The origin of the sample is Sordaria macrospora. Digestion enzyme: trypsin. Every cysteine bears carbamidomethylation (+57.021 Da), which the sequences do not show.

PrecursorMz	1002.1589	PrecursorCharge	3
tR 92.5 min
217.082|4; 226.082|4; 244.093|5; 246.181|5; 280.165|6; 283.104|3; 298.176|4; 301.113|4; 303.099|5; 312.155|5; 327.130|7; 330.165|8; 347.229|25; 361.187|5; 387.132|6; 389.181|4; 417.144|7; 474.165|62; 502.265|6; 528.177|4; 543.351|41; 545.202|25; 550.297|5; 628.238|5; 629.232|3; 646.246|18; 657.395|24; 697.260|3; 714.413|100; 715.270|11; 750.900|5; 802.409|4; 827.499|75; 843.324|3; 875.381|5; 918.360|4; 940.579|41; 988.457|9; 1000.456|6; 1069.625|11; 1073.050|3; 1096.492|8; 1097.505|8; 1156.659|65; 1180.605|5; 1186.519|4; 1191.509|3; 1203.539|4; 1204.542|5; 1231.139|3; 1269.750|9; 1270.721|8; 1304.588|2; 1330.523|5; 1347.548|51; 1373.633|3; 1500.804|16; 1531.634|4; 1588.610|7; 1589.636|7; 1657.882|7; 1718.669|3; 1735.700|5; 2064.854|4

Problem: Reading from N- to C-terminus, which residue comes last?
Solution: The residue is lysine (K).

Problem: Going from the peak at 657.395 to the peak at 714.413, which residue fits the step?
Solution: A difference of 57.018 is observed; it matches glycine (G), residue mass 57.021.

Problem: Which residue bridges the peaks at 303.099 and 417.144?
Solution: With a residue mass of 114.043, asparagine (N) matches the gap of 114.045.

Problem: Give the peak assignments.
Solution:
| m/z | ion |
|---|---|
| 217.082 | int. SE |
| 226.082 | int. EN-H2O |
| 244.093 | int. EN |
| 246.181 | y2 |
| 280.165 | int. PVT-H2O |
| 283.104 | int. ENG-H2O |
| 298.176 | int. PVT |
| 301.113 | int. ENG |
| 303.099 | b2 |
| 312.155 | int. LSE-H2O |
| 330.165 | int. LSE |
| 347.229 | y3 |
| 389.181 | int. PSGF |
| 417.144 | b3 |
| 474.165 | b4 |
| 502.265 | int. PSGFL |
| 528.177 | b5-NH3 |
| 543.351 | y5 |
| 545.202 | b5 |
| 628.238 | b6-H2O |
| 646.246 | b6 |
| 657.395 | y6 |
| 714.413 | y7 |
| 715.270 | b7-H2O |
| 827.499 | y8 |
| 843.324 | b8-H2O |
| 918.360 | b9 |
| 940.579 | y9 |
| 1069.625 | y10 |
| 1156.659 | y11 |
| 1269.750 | y12 |
| 1330.523 | b13-NH3 |
| 1347.548 | b13 |
| 1531.634 | b15 |

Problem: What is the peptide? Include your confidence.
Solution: [Acetyl]-MENGATSQGEGKDPSGFLSEIIGNPVTVK, firm, 99%

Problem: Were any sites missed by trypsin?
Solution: The number of missed sites is 1: after K12.

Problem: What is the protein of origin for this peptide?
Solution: U6 snRNA-associated Sm-like protein LSm6 (SMACR_04229, A0A8S8ZS89), residues 1 to 29.

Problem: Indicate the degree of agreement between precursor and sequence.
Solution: m/z calculated: 1002.1571. Resulting error: +1.8 ppm.

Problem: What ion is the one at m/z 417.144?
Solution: m/z 417.144 corresponds to b3, i.e. the first 3 residues (MEN), charge 1+.